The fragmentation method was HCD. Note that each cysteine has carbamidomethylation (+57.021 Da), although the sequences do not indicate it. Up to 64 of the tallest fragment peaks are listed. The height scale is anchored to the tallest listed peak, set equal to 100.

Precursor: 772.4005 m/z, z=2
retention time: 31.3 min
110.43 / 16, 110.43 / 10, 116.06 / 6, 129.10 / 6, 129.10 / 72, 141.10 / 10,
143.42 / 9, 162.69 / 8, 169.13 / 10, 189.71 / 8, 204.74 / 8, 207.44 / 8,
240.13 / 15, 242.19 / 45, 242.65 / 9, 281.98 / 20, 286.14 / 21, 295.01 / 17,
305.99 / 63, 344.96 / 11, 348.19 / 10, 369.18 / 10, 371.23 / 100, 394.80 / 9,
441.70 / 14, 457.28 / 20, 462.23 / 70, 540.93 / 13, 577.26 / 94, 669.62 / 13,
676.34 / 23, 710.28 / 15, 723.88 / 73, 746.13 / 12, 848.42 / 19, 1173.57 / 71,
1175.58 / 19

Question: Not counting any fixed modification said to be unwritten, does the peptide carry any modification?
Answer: No.

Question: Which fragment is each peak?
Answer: 129.10 -> y1-H2O, 242.19 -> b2, 286.14 -> internal AVD, 348.19 -> y3, 371.23 -> b3, 462.23 -> y4, 577.26 -> y5, 848.42 -> y8, 1173.57 -> y11

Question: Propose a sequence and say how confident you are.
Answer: LKEPVETAVDNNSK
Chance of being right: 99%

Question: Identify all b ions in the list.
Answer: b2 and b3.